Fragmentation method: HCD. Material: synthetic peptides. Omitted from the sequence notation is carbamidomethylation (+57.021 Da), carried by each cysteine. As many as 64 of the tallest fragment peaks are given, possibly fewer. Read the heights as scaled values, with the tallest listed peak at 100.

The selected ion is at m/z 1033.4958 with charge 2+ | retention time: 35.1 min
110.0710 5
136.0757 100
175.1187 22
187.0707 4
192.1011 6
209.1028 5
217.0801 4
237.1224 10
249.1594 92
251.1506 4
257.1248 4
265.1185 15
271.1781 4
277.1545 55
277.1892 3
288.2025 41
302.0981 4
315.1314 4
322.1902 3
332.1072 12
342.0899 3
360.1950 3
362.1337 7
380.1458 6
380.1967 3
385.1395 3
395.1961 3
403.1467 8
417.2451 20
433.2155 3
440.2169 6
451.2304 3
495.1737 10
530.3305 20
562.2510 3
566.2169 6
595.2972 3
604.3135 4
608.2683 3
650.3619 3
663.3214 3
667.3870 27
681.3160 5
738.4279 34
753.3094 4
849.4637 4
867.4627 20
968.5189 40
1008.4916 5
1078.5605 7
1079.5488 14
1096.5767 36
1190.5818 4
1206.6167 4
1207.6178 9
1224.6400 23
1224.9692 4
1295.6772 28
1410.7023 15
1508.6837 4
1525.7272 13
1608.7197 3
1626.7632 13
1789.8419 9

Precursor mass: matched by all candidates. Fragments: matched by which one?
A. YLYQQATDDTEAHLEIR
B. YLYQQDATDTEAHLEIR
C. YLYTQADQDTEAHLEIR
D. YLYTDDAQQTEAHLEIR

D: YLYTDDAQQTEAHLEIR. The matched b and y ions number 12 for A, 12 for B, 13 for C and 17 for D.

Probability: 0.99
Identified fragments: immonium Y 136.0757, a2 249.1594, b2 277.1545, y2 288.2025, y8 968.5189, y9 1096.5767, y6 738.4279, y11 1295.6772, y5 667.3870, y10 1224.6400, y1 175.1187, y4 530.3305, y3 417.2451, y7 867.4627, int YT 265.1185, y12 1410.7023, y9-NH3 1079.5488, y14 1626.7632, y13 1525.7272, int TDD 332.1072, int YT-CO 237.1224, int YTDD 495.1737, y10-NH3 1207.6178, y15 1789.8419, int TDDA 403.1467, y9-H2O 1078.5605, int YTD-H2O 362.1337, b3 440.2169, int YTD 380.1458, int AH 209.1028, immonium H 110.0710, y13-NH3 1508.6837, y2-NH3 271.1781, int DDA 302.0981, int QQ 257.1248, int HL 251.1506, b6-H2O 753.3094, int DAQ 315.1314, y10-NH3^2+ 604.3135, int TD 217.0801, y7-H2O 849.4637, y10-H2O 1206.6167, int DA 187.0707, int AHL 322.1902, y5-NH3 650.3619, int HLE 380.1967, int EAHL 451.2304